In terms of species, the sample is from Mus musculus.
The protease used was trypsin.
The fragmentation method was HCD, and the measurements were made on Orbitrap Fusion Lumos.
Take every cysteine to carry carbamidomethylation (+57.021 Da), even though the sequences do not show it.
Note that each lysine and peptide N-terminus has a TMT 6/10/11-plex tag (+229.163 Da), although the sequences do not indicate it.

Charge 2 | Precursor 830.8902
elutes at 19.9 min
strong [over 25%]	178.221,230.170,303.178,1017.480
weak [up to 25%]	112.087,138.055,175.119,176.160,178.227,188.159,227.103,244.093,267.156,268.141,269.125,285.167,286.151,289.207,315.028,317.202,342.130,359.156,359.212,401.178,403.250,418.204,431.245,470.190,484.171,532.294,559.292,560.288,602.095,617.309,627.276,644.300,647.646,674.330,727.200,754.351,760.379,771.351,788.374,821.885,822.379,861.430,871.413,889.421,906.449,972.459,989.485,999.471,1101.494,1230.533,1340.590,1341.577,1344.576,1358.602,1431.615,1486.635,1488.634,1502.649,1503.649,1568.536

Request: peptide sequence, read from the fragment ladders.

Precursor m/z 830.8902, charge 2+, neutral mass 1659.766 Da.

Starting from water plus a proton (19.018), the y series reads from the C-terminus:
y1 175.119: +156.101 = R
y2 303.178: +128.059 = Q
y3 418.204: +115.026 = D
y5 644.300: +226.096 = a gap that may be E + P (this step gives no order)
y 1101.494: +457.194 = an unresolved gap
y 1230.533: +129.039 = E
y 1344.576: +114.043 = N
Beyond the last y ion, up to the whole peptide (MH+): 316.20 = S with the terminal +229.16

b ions: N-terminus first, starting mass one proton (1.007):
b1 317.202: +316.195 = S with the terminal +229.16
b2 431.245: +114.043 = N
b3 560.288: +129.043 = E
b4 617.309: +57.021 = G
b5 674.330: +57.021 = G
b6 788.374: +114.044 = N
b7 889.421: +101.047 = T
b8 1017.480: +128.059 = Q
b 1358.602: +341.122 = an unresolved gap
MH+ less water exceeds the last b ion by 284.16, corresponding to a gap that may be Q + R (this step gives no order)

That gives SNEGGNTQ[226.096]DQR; these steps do not settle the rest.

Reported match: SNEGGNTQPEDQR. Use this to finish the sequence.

- PE: calculated 226.095, observed 226.096
Total: 1659.765 Da calculated, 1659.766 Da from the precursor.

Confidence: 0.99
Peak annotations:
* 303.178 = y2
* 230.170 = whole tag
* 1017.480 = b8
* 175.119 = y1
* 788.374 = b6
* 1358.602 = b11
* 644.300 = y5
* 1101.494 = y10
* 889.421 = b7
* 989.485 = a8
* 532.294 = a3
* 560.288 = b3
* 431.245 = b2
* 317.202 = b1
* 286.151 = y2-NH3
* 861.430 = a7
* 822.379 = p-NH3²⁺
* 674.330 = b5
* 627.276 = y5-NH3
* 871.413 = b7-H2O
* 342.130 = internal-PED
* 1341.577 = b11-NH3
* 617.309 = b4
* 999.471 = b8-H2O
* 289.207 = a1
* 418.204 = y3
* 1344.576 = y12
* 244.093 = internal-NE
* 403.250 = a2
* 112.087 = imm(R-NH3)
* 285.167 = y2-H2O
* 821.885 = p-H2O²⁺
* 771.351 = b6-NH3
* 470.190 = internal-QPED
* 227.103 = internal-PE
* 1230.533 = y11
* 401.178 = y3-NH3
* 754.351 = y6-H2O
* 760.379 = a6
* 1340.590 = b11-H2O